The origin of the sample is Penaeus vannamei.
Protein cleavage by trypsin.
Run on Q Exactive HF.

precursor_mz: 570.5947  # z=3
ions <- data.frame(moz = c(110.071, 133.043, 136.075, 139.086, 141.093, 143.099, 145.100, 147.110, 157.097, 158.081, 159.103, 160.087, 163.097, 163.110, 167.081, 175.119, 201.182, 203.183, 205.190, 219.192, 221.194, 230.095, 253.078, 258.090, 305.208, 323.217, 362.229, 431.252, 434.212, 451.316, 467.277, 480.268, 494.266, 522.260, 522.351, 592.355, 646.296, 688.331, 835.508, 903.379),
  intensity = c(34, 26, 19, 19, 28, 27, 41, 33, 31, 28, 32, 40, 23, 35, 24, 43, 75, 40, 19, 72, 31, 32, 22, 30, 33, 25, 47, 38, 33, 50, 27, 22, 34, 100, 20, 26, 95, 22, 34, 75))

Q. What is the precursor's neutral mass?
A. Evaluating 3 × (m/z − 1.00728) gives 1708.762 Da.

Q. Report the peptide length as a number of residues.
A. The peptide has 12 residues.

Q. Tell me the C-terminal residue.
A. R, that is, arginine.

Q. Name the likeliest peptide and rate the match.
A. (itraq8)-GC(cam)PSTPC(cam)PDC(cam)VR, probability 0.99

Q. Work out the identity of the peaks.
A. 133.04 = imm. C(cam); 175.12 = y1; 305.21 = intact tag; 362.23 = b1; 434.21 = y3; 494.27 = a2; 522.26 = b2; 646.30 = y5; 688.33 = b4-H2O; 903.38 = y7

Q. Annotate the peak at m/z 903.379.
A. That's y7 at m/z 903.379, in other words the last 7 residues (PCPDCVR), charge 1+.

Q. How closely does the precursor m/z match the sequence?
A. The calculated value is m/z 570.5952, and the resulting error is -0.9 ppm.

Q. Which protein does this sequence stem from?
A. Coiled-coil domain-containing protein 81 (C7M84_011338, A0A423T1F0), residues 303 to 314.

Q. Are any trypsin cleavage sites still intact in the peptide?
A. Missed cleavages: none.